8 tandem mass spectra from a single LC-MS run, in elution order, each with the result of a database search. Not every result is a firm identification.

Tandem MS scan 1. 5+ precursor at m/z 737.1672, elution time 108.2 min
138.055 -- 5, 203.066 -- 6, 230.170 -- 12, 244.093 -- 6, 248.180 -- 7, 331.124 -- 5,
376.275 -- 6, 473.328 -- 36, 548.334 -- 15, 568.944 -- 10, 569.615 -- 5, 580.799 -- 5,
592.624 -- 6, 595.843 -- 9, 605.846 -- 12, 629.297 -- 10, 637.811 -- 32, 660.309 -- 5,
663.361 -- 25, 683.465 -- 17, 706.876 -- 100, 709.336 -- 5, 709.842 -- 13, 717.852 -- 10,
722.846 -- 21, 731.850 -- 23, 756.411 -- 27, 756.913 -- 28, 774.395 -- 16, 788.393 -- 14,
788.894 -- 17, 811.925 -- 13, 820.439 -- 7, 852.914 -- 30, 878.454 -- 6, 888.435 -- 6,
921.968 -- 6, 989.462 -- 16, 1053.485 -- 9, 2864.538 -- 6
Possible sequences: {"(+229.16)-RTREEEEDSTIEASDQVSDDTVEM(+15.99)PLPK(+229.16) with an M+1 precursor": "90%"}
Theoretical neutral mass: 3679.7776 Da | Bond coverage: 10 of 27
Assigned peaks:
* 473.328 = y2
* 637.811 = b8^2
* 852.914 = b12^2
* 731.850 = b10^2
* 722.846 = b10-H2O^2
* 683.465 = y4
* 788.894 = b11^2 M+1
* 989.462 = b15^2
* 788.393 = b11^2
* 230.170 = cleaved tag
* 629.297 = b8-NH3^2
* 568.944 = b12^3
* 1053.485 = b16^2
* 888.435 = b13^2
* 376.275 = y1
* 592.624 = b13^3
* 331.124 = internal SDQ

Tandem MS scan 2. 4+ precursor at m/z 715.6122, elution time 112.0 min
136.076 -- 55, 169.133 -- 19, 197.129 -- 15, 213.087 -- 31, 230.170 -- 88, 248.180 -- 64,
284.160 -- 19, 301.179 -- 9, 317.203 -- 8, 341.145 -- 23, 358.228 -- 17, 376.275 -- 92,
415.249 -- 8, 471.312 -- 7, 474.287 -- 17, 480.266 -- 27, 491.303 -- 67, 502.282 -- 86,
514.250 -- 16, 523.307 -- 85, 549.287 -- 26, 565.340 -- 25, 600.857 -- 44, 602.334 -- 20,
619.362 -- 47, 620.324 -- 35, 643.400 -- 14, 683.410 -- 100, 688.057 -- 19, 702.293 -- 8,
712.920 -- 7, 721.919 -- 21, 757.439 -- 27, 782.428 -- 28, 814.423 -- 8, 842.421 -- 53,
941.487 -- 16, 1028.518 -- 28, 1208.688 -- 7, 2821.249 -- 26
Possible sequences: {"(+229.16)-QGSPDQVSPVSEM(+15.99)TSTSLYQDK(+229.16) with an M+1 precursor": "75%", "(+229.16)-QGSPDQVSP(+15.99)VSEMTSTSLYQDK(+229.16) with an M+1 precursor": "15%"}
Assigned peaks, assuming the first:
* 376.275 = y1
* 230.170 = cleaved tag
* 502.282 = b3
* 491.303 = y2
* 136.076 = immonium Y
* 842.421 = b6
* 619.362 = y3
* 213.087 = internal PD
* 1028.518 = b8
* 782.428 = y4
* 341.145 = internal PDQ
* 602.334 = y3-NH3
* 169.133 = internal PV-CO
* 284.160 = internal VSP
* 474.287 = a3
* 358.228 = b1
* 941.487 = b7
* 197.129 = internal PV
* 301.179 = y3-H2O^2
* 415.249 = b2
* 814.423 = a6

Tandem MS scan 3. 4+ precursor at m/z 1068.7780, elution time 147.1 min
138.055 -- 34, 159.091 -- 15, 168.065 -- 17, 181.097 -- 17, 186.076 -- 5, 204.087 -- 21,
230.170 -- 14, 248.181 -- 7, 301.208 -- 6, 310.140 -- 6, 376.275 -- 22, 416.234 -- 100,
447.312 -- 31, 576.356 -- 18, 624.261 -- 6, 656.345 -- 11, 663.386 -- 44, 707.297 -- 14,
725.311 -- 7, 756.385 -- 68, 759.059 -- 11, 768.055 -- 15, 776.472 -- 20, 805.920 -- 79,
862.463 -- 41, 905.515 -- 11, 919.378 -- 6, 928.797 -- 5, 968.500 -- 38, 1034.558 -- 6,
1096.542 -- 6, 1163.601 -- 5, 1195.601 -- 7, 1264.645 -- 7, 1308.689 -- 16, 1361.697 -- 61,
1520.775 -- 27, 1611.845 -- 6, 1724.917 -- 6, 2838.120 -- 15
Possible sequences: {"(+229.16)-ADPGRQESLQAEVIPDPM(+15.99)EGEQTWPTEEELSEAK(+229.16) with an M+1 precursor": "75%", "(+229.16)-ADPGRQESLQAEVIPDP(+15.99)MEGEQTWPTEEELSEAK(+229.16) with an M+1 precursor": "15%", "(+229.16)-ADPGRQESLQAEVIPDPMEGEQTW(+15.99)PTEEELSEAK(+229.16) with an M+1 precursor": "5%"}
Assigned peaks, assuming the first:
* 416.234 = b2
* 805.920 = b13^2
* 756.385 = b12^2
* 1361.697 = y10
* 663.386 = y4
* 862.463 = b14^2
* 968.500 = b16^2
* 447.312 = y2
* 376.275 = y1
* 776.472 = y5
* 576.356 = y3
* 159.091 = immonium W
* 230.170 = cleaved tag
* 905.515 = y6
* 656.345 = b10^2
* 1264.645 = y9
* 1034.558 = y7
* 310.140 = internal PDP
* 301.208 = b1
* 1163.601 = y8

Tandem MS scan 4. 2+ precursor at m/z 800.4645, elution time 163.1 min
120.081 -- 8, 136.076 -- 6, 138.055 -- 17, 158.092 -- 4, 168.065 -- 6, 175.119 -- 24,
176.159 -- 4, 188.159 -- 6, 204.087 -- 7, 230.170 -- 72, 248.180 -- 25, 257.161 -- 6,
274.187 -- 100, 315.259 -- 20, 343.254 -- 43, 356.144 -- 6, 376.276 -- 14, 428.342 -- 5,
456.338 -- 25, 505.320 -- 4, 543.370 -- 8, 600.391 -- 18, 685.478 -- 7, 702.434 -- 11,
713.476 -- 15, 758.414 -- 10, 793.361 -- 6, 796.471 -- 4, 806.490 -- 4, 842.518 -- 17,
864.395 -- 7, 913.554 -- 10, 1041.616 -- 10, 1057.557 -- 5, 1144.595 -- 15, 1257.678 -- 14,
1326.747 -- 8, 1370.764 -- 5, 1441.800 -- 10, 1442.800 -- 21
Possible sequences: {"(+229.16)-LISGIEAQLGDVR": "99%"}
Theoretical neutral mass: 1598.9195 Da | Precursor mass error: -3.1 ppm | Bond coverage: 10 of 12 | Cleavage: one end was not made by the enzyme
Assigned peaks:
* 274.187 = y2
* 230.170 = cleaved tag
* 343.254 = b1
* 456.338 = b2
* 175.119 = y1
* 315.259 = a1
* 600.391 = b4
* 842.518 = b6
* 713.476 = b5
* 1144.595 = y11
* 1257.678 = y12
* 758.414 = y7
* 913.554 = b7
* 1041.616 = b8
* 543.370 = b3
* 1326.747 = b11
* 685.478 = a5
* 257.161 = y2-NH3
* 1057.557 = y10
* 428.342 = a2
* 158.092 = y1-NH3

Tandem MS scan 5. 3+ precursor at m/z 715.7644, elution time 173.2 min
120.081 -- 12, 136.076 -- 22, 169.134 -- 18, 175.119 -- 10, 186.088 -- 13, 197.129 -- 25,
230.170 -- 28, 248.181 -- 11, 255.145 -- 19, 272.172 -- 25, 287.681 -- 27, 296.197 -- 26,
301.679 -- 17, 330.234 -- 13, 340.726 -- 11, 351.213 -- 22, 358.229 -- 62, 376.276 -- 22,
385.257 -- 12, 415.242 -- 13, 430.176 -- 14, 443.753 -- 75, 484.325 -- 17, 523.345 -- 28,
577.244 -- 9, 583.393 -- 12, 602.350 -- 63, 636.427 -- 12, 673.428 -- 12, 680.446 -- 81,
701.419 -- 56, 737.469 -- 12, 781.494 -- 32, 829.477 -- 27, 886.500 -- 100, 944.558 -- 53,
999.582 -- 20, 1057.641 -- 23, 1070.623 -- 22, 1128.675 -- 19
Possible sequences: no peptide assigned

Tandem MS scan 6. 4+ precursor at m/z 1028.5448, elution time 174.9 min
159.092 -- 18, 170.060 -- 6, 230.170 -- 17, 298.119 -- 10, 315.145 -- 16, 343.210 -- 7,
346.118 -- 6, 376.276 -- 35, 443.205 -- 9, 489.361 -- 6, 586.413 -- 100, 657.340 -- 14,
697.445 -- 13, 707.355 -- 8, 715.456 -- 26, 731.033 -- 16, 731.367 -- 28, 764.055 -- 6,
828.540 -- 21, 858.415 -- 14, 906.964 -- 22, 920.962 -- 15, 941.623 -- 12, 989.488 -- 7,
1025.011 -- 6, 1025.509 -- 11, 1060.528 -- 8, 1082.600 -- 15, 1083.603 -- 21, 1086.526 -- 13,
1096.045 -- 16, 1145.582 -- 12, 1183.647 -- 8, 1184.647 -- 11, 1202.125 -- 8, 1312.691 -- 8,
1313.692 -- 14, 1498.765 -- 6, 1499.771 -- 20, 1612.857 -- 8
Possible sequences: {"(+229.16)-AGPSDSNLDGTVTEM(+15.99)AIHAAAVLLC(+57.02)GQNELLEPLK(+229.16) with an M+2 precursor": "85%"}
Theoretical neutral mass: 4108.1226 Da | Bond coverage: 9 of 34
Assigned peaks:
* 586.413 = y3
* 376.276 = y1
* 715.456 = y4
* 828.540 = y5
* 230.170 = cleaved tag
* 858.415 = b7
* 657.340 = b5
* 1086.526 = b9
* 697.445 = y4-H2O
* 941.623 = y6
* 346.118 = internal C(+57.02)GQ
* 489.361 = y2

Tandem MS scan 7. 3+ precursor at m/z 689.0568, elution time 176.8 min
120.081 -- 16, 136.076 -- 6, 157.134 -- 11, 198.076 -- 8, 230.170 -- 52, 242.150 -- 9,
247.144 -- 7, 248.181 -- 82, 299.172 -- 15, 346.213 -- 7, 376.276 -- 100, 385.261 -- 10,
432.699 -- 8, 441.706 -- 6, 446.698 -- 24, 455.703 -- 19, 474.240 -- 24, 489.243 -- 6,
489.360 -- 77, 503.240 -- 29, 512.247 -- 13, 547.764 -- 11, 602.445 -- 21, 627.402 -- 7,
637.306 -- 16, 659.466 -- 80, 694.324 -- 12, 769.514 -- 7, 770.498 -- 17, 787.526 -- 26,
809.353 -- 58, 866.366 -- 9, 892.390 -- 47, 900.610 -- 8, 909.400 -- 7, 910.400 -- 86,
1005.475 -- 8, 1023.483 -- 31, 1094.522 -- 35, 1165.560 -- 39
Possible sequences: {"(+229.16)-EDYGDTLAAIQGLLK(+229.16)": "99%"}
Theoretical neutral mass: 2064.1509 Da | Precursor mass error: -1.1 ppm | Bond coverage: 13 of 14 | Cleavage: one end was not made by the enzyme
Assigned peaks:
* 376.276 = y1
* 910.400 = b6
* 659.466 = y4
* 489.360 = y2
* 809.353 = b5
* 230.170 = cleaved tag
* 892.390 = b6-H2O
* 1165.560 = b9
* 1094.522 = b8
* 1023.483 = b7
* 787.526 = y5
* 474.240 = b2
* 602.445 = y3
* 770.498 = y5-NH3
* 637.306 = b3
* 299.172 = internal IQG
* 694.324 = b4
* 242.150 = internal IQ
* 1005.475 = b7-H2O
* 900.610 = y6
* 136.076 = immonium Y

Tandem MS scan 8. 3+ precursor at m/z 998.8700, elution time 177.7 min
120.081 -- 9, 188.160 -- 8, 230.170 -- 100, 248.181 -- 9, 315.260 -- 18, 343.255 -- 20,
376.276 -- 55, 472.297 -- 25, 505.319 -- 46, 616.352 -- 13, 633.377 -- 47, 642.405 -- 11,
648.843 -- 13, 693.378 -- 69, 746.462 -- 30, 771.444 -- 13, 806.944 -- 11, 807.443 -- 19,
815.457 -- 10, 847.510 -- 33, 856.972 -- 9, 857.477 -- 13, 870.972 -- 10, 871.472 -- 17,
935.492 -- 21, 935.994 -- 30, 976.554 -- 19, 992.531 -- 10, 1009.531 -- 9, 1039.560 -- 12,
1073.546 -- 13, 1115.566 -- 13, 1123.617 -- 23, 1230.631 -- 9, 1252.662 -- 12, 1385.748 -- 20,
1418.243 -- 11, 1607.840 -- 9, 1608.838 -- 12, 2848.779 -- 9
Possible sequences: {"(+229.16)-IEGLERELTDLNQEFETLQEK(+229.16) with an M+2 precursor": "99%"}
Theoretical neutral mass: 2991.5806 Da | Bond coverage: 14 of 20
Assigned peaks:
* 230.170 = cleaved tag
* 693.378 = b10^2
* 376.276 = y1
* 633.377 = y3
* 505.319 = y2
* 847.510 = y5
* 746.462 = y4
* 935.994 = b14^2 M+1
* 472.297 = b2
* 1123.617 = y7
* 935.492 = b14^2
* 343.255 = b1
* 1385.748 = b10
* 807.443 = b12^2 M+1
* 976.554 = y6
* 315.260 = a1
* 871.472 = b13^2 M+1
* 1073.546 = b16^2
* 771.444 = b5
* 616.352 = y3-NH3
* 1115.566 = b17-NH3^2
* 1039.560 = b7-NH3
* 1608.838 = y11 M+1
* 1252.662 = y8
* 806.944 = b12^2
* 642.405 = b4
* 992.531 = precursor-NH3^3
* 870.972 = b13^2
* 1607.840 = y11
* 120.081 = immonium F

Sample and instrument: Sample organism: Homo sapiens. Sample details: material: lung tissue; clinical group: never-smoker lung adenocarcinoma without EGFR or ALK alteration; extract: tryptic peptides, high-pH reversed-phase fraction, global proteome; fraction: 2. Digestion: trypsin. The instrument was Q Exactive, and the fragmentation method was HCD.